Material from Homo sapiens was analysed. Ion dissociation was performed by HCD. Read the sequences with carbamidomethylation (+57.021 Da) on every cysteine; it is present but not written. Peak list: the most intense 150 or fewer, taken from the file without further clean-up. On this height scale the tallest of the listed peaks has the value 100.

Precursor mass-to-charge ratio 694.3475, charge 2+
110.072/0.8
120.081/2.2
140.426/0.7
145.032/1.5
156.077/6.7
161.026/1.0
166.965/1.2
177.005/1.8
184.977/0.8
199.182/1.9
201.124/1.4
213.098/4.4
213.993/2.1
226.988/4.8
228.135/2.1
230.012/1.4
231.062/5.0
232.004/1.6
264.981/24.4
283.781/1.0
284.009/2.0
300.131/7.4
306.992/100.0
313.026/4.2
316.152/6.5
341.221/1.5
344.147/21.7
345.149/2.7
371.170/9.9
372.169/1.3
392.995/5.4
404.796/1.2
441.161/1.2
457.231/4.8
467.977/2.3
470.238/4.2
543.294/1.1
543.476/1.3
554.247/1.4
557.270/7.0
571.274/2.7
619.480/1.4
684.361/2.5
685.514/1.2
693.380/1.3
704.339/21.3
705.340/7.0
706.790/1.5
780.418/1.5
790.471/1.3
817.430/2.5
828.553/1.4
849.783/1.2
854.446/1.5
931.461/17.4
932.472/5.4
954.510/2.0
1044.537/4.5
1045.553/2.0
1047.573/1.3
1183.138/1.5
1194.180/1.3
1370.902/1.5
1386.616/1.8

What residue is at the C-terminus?
Histidine [H].

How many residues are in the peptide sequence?
The peptide is 13 residues long.

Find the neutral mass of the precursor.
Applying (m/z − 1.00728) × 2 yields 1386.680 Da.

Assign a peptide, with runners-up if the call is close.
{"DDIINIFSVASGH": "99%"}

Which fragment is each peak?
110.072 Imm-H | 120.081 Imm-F | 156.077 y(1) | 213.098 y(2) | 228.135 IN internal | 231.062 b(2) | 300.131 y(3) | 316.152 a(3) | 341.221 IIN internal | 344.147 b(3) | 345.149 b(3) isotope | 371.170 y(4) | 457.231 b(4) | 470.238 y(5) | 554.247 b(5)-NH3 | 557.270 y(6) | 571.274 b(5) | 684.361 b(6) | 704.339 y(7) | 705.340 y(7) isotope | 817.430 y(8) | 931.461 y(9) | 932.472 y(9) isotope

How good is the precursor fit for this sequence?
Error in ppm: +1.8 (calculated m/z 694.3462).

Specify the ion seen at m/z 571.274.
Identity of m/z 571.274: b(5) - the first 5 residues (DDIIN), charge 1+.

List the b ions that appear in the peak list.
b2, b3, b4, b5 and b6.